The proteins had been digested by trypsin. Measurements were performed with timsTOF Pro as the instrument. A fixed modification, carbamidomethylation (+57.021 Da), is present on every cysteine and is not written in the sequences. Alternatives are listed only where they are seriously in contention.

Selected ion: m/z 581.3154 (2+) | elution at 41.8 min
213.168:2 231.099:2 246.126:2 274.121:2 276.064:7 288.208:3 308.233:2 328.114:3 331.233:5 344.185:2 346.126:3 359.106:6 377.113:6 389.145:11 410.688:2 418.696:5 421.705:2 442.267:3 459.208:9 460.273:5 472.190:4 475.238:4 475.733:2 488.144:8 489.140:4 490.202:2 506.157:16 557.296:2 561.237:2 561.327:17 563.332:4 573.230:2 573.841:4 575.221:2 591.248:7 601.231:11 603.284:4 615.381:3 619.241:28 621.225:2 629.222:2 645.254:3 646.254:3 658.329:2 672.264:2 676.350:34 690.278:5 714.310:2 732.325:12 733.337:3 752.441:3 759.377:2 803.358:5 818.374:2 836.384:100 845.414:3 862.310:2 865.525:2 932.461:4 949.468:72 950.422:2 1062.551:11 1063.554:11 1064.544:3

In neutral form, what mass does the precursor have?
Applying (m/z − 1.00728) × 2 yields 1160.616 Da.

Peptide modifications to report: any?
Modifications to report: none.

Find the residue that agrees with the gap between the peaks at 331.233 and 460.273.
The gap amounts to 129.040; the matching residue is glutamate (E) at residue mass 129.043.

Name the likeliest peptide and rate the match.
#1 VLLCDTELAK (99%)

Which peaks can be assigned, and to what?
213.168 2 none
231.099 2 int. TE
246.126 2 int. LC-CO
274.121 2 int. LC
276.064 7 int. CD
288.208 3 none
308.233 2 b3-H2O+
328.114 3 int. DTE-H2O
331.233 5 y3+
344.185 2 int. TEL
346.126 3 int. DTE
359.106 6 none
377.113 6 int. CDT
389.145 11 none
410.688 2 none
418.696 5 y7++
421.705 2 none
442.267 3 y4-H2O+
459.208 9 int. DTEL
460.273 5 y4+
472.190 4 none
475.238 4 y8++
475.733 2 none
488.144 8 none
489.140 4 none
490.202 2 none
506.157 16 int. CDTE
557.296 2 none
561.237 2 none
561.327 17 y5+
563.332 4 none
573.230 2 none
573.841 4 none
575.221 2 none
591.248 7 none
601.231 11 none
603.284 4 none
615.381 3 none
619.241 28 none
621.225 2 none
629.222 2 none
645.254 3 none
646.254 3 none
658.329 2 none
672.264 2 none
676.350 34 y6+
690.278 5 none
714.310 2 none
732.325 12 none
733.337 3 none
752.441 3 none
759.377 2 none
803.358 5 none
818.374 2 y7-H2O+
836.384 100 y7+
845.414 3 none
862.310 2 none
865.525 2 none
932.461 4 none
949.468 72 y8+
950.422 2 none
1062.551 11 y9+
1063.554 11 y9+ 13C
1064.544 3 none

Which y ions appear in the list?
y3, y4, y5, y6, y7, y8 and y9.